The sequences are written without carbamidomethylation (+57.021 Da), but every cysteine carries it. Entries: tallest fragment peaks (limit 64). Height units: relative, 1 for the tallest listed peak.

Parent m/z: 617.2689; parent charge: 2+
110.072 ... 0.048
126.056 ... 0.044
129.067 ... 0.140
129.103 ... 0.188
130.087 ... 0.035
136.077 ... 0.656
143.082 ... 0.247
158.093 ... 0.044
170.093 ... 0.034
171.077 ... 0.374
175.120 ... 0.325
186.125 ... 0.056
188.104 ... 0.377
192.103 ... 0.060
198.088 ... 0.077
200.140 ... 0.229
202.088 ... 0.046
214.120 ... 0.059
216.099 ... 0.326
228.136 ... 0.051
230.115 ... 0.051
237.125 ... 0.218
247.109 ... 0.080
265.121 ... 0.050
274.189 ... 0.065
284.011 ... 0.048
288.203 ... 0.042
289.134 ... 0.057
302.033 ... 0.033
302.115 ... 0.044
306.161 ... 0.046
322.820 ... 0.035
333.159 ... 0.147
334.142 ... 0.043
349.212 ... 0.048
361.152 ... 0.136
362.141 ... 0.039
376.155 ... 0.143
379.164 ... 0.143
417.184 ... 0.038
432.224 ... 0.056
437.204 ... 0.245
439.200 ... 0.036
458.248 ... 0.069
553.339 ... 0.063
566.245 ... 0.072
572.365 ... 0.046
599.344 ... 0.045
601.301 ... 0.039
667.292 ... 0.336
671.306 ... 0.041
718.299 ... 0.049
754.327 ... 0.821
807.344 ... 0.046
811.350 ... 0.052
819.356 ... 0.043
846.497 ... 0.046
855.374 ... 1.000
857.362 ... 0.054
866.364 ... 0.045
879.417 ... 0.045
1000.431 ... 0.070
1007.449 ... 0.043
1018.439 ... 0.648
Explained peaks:
y1	175.120
y2	306.161
y3	437.204
y4	566.245
y5	667.292
y6	754.327
y7	855.374
y8	1018.439
b2	216.099
b3	379.164
y1-NH3	158.093
y2-NH3	289.134
y8-H2O	1000.431
b2-H2O	198.088
b3-H2O	361.152
a2	188.104
int TY-CO	237.125
int TY-H2O	247.109
int TY	265.121
int TEM	362.141
immonium Y	136.077
Peptide: NTYTSTEMMR
How sure: almost certain
Other contenders: none in contention
Precursor error: +5.4 ppm
Bonds covered: 8 of 9
Protein match: Exocyst complex component 3 (EXOC3, O60645)
Residues: 345-354
Organism: Homo sapiens
Neutral mass: 1232.523 Da
Residues the ladder does not order: N1-T2

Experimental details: The sample derives from Homo sapiens. Precursor fragmentation: HCD.